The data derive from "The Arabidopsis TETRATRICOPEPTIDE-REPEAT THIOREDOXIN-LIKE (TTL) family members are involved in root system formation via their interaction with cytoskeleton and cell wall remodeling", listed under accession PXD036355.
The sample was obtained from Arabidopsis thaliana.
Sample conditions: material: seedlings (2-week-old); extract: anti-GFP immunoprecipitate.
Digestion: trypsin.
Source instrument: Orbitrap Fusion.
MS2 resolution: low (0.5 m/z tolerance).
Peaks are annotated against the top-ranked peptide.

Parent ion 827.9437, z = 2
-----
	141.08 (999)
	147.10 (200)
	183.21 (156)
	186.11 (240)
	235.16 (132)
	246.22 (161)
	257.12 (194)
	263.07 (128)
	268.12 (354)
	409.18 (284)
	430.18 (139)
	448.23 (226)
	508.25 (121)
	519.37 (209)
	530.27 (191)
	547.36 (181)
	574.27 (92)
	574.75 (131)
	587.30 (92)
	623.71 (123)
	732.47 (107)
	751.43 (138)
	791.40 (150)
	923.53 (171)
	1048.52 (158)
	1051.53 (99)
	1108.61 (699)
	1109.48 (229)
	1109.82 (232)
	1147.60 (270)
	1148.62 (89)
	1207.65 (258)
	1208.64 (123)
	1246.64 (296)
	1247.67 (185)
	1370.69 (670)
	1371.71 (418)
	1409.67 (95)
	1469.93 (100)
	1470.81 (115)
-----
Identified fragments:
147.10 → y1 +K
246.22 → y2 +V
409.18 → y3 +Y
508.25 → y4 +V
751.43 → y7 +SGV
923.53 → y9 +GD
1051.53 → y10 +Q
1108.61 → y11 +G
1207.65 → y12 +V
1370.69 → y13 +Y
1469.93 → y14 +V
448.23 → b3 +K(+57.02)VY
547.36 → b4 +V
732.47 → b6 +GQ
1048.52 → b10
1147.60 → b11 +V
574.27 → b11++
1246.64 → b12 +V
1409.67 → b13 +Y
268.12 → b2-NH3
430.18 → b3-H2O
530.27 → b4-NH3
587.30 → b5-NH3
257.12 → a2
519.37 → a4
1109.48 → y11 13C
1148.62 → b11 13C
1208.64 → y12 13C
1247.67 → b12 13C
1371.71 → y13 13C
1470.81 → y14 13C
Possible peptides: {"K(+57.02)VYVGQGDSGVVYVK": "55%", "(+57.02)-KVYVGQGDSGVVYVK": "35%"}
The doubt is over which residue is modified.
Observed mass: 1653.873 Da